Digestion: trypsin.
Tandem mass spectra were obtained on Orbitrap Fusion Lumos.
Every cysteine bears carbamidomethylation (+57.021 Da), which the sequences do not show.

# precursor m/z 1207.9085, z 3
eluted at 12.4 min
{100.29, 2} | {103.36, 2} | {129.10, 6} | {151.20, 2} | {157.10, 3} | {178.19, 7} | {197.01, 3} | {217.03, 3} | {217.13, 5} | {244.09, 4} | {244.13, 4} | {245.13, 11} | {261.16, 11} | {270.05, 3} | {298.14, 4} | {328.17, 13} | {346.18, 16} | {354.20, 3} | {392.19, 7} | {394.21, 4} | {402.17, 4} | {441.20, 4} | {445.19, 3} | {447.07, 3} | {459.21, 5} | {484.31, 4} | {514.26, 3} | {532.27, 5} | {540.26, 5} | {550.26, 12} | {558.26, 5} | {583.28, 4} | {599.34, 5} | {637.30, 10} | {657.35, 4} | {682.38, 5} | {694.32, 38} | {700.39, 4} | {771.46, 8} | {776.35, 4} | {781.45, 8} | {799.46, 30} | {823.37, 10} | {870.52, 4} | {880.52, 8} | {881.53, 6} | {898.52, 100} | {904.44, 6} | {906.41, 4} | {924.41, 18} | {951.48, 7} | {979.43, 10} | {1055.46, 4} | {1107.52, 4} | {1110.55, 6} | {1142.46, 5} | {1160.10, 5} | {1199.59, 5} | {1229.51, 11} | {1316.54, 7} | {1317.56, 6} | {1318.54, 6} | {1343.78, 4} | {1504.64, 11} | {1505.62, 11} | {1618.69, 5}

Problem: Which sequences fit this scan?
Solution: KIIEDTVVPFTVSSSSADQLSTSSSMTEGSGTMNK (confident, 99%)

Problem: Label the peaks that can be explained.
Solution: 129.10 y(1)-H2O, 217.13 internal PF-CO, 244.09 internal DQ, 244.13 y(2)-NH3, 245.13 internal PF, 261.16 y(2), 328.17 internal PFT-H2O, 346.18 internal PFT, 392.19 y(3), 459.21 internal IEDT, 484.31 b(4), 532.27 internal PFTVS, 550.26 y(5), 599.34 b(5), 637.30 y(6), 682.38 b(6)-H2O, 694.32 y(7), 700.39 b(6), 771.46 a(7), 781.45 b(7)-H2O, 799.46 b(7), 823.37 y(8), 880.52 b(8)-H2O, 898.52 b(8), 906.41 y(9)-H2O, 924.41 y(9), 1055.46 y(10), 1142.46 y(11), 1229.51 y(12), 1316.54 y(13), 1504.64 y(15)

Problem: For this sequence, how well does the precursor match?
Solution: Using the theoretical m/z of 1207.9097, one obtains an error of -1.0 ppm.

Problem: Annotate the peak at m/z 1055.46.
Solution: m/z 1055.46 is due to y(10), that is, the last 10 residues (MTEGSGTMNK), charge 1+.

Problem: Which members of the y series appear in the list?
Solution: y2, y3, y5, y6, y7, y8, y9, y10, y11, y12, y13 and y15.

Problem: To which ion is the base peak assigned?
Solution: m/z 898.52, ion b(8), the first 8 residues (KIIEDTVV), charge 1+.